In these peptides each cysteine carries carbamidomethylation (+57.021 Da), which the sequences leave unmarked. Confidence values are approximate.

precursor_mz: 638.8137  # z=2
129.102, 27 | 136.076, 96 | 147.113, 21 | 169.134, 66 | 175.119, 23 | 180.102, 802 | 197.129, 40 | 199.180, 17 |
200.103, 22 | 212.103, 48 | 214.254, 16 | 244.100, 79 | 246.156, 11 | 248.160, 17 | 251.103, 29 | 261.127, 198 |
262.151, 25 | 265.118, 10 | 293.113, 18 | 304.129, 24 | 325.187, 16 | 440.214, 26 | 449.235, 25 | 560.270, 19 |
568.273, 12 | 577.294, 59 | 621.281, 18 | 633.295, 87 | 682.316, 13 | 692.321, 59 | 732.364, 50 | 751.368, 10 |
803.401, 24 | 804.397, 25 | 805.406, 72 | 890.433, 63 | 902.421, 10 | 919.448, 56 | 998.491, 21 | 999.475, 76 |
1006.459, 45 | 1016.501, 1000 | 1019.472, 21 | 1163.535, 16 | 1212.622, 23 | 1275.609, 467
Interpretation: LM[+15.9949]PNLDQNSTK
Assignment confidence: 99%
Modified residues: oxidation on M2
Share of listed intensity explained: 47%
Bond coverage: 9 of 10
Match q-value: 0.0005
Order not shown by the fragments: N8-S9
Fragment matches:
ion	m/z
y9	1016.501
b2	261.127
y9-NH3	999.475
y7	805.406
y6	692.321
y5	577.294
y8	919.448
internal PN	212.103
b2-CH4SO	197.129
y1-H2O	129.102
internal PNLD	440.214
y4	449.235
y1	147.113
y9-H2O	998.491
y5-NH3	560.270
y2	248.160
y10	1163.535
internal PNL	325.187
b6-H2O	682.316
internal PNLDQ	568.273
y8-NH3	902.421

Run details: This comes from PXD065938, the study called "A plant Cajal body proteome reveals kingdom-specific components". Source species: Nicotiana benthamiana. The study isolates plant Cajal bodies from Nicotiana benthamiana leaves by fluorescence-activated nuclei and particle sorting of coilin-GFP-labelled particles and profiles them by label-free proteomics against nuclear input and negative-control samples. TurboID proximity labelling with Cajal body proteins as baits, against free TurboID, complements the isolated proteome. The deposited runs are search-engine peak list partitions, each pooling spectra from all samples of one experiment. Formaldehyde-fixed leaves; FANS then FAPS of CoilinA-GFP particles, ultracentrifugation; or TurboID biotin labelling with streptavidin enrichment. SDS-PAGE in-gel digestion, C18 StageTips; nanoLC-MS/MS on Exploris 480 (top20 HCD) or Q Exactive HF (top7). Experimental condition: material: leaf; extract: streptavidin-enriched biotinylated proteins; treatment: biotin labelling; method: Q Exactive HF, top7; pooled peak list. Proteins were subjected to digestion with trypsin. Note that fragments of known charge are reported as if singly charged.